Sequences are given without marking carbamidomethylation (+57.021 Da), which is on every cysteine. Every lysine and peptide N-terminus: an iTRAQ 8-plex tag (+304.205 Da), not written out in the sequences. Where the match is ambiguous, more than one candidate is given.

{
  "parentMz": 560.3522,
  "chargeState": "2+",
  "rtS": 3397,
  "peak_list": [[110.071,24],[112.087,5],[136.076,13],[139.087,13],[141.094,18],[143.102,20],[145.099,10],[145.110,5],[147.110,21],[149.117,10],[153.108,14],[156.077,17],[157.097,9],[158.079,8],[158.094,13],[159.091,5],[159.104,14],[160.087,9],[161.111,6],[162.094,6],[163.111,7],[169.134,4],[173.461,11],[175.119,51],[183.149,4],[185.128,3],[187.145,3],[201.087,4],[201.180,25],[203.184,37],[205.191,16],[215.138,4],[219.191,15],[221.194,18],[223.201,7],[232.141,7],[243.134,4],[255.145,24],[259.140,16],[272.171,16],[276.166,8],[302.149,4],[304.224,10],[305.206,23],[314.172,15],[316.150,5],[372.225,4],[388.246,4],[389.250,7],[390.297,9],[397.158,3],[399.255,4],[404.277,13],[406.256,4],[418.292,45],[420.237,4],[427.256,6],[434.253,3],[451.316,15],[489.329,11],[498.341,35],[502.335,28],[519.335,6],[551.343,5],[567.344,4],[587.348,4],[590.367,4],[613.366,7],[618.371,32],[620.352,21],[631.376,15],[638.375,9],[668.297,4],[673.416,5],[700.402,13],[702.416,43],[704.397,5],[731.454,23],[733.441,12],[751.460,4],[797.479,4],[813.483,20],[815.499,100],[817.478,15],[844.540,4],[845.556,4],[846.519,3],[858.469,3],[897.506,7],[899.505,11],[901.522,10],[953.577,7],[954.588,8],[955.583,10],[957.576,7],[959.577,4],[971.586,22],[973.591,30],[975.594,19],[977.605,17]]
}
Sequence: LAQ(+0.98)LITR - 0.50 / LAQ(+0.98)IITR - 0.50
The sequence fits with Ile and with Leu.
Measured neutral mass: 1118.690 Da
Annotation for the leading candidate: 112.09 imm R-NH3, 158.09 y1-NH3, 175.12 y1, 259.14 y2-NH3, 276.17 y2, 314.17 internal AQ(+0.98)L, 372.23 y3-NH3, 389.25 y3, 390.30 a1, 418.29 b1, 427.26 internal AQ(+0.98)LI, 489.33 b2, 502.34 y4, 551.34 p-H2O^2+, 613.37 y5-H2O, 618.37 b3, 631.38 y5, 702.42 y6, 731.45 b4, 844.54 b5

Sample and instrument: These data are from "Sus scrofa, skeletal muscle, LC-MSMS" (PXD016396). The sample was taken from Sus scrofa domesticus. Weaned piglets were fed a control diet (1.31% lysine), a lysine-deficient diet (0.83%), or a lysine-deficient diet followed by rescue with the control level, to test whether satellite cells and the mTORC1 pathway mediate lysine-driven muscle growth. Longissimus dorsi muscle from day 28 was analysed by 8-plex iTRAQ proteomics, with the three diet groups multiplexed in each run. Recorded for this sample: run type: fraction series; strain: Duroc x Landrace x Large White crossbred; material: longissimus dorsi skeletal muscle; multiplexed diets: control (1.31% lysine), lysine deficiency (0.83% lysine), lysine rescue, pooled reference; fraction: 8. Enzyme used for proteolysis: trypsin. The mass spectrometer used was Orbitrap Fusion, with HCD as the fragmentation method.